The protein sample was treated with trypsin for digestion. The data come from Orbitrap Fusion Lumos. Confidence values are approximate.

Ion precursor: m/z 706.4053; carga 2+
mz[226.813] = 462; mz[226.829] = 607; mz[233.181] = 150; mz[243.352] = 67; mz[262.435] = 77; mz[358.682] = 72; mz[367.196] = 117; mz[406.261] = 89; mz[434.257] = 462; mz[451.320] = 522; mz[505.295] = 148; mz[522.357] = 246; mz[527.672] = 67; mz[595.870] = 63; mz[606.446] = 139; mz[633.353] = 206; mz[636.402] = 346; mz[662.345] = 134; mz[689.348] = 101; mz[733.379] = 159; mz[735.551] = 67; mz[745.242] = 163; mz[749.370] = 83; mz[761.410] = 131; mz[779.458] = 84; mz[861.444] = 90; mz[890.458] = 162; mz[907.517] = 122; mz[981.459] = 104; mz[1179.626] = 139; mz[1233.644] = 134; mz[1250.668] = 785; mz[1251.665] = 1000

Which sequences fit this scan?
[TMTpro]-Q[Deamidated]AQQEAK[TMTpro]
Certainty: 99%

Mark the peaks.
406.261 (a1) | 434.257 (b1) | 451.320 (y1) | 505.295 (b2) | 522.357 (y2) | 633.353 (b3) | 761.410 (b4) | 779.458 (y4) | 890.458 (b5) | 907.517 (y5)